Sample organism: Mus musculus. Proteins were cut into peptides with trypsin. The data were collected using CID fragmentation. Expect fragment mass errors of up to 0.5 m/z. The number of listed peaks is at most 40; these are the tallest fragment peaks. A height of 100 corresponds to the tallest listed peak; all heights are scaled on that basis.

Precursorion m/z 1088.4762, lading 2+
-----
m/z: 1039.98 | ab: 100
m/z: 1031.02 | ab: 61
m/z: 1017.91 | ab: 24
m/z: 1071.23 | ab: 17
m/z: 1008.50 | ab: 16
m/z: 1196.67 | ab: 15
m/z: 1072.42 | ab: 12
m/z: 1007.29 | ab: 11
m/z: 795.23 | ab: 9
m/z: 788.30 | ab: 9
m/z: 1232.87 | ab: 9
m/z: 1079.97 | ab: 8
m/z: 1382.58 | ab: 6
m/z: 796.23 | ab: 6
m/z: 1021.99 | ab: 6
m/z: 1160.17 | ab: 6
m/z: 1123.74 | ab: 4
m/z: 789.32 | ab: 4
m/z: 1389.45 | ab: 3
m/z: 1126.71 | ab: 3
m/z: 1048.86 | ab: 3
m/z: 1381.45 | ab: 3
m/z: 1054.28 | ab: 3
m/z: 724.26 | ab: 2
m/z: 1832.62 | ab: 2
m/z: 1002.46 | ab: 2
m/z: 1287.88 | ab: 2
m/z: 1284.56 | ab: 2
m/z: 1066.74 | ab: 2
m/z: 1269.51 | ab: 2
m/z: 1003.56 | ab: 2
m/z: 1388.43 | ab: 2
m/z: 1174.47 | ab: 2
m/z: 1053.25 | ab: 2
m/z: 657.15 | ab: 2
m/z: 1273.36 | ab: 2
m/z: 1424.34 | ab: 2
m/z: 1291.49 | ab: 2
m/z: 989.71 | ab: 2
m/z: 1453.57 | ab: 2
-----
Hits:
1. (+229.16)-DLTGGDLTS(+79.97)PDASASSC(+57.02)GR (0.90)
Calculated monoisotopic mass: 2174.9354 Da
Precursor error: +1.1 ppm
Explained intensity: 40%
Bonds covered: 5 of 18
Source protein: Neurabin-1 (Ppp1r9a, H3BJD6)
Location: 364-382
Protein's organism: Mus musculus
Neutral mass: 2174.938 Da
Order taken from the database: D1-D6, L7-T8, P10-D11, S13-R19
Matched peaks:
| m/z | ion |
|---|---|
| 724.26 | y7+ |
| 788.30 | b6+ |
| 789.32 | b6+ 13C |
| 795.23 | y8+ |
| 796.23 | y8+ 13C |
| 1002.46 | b8+ |
| 1007.29 | y10+ |
| 1039.98 | precursor-H3PO4++ |
| 1381.45 | b11+ |
| 1388.43 | y13+ |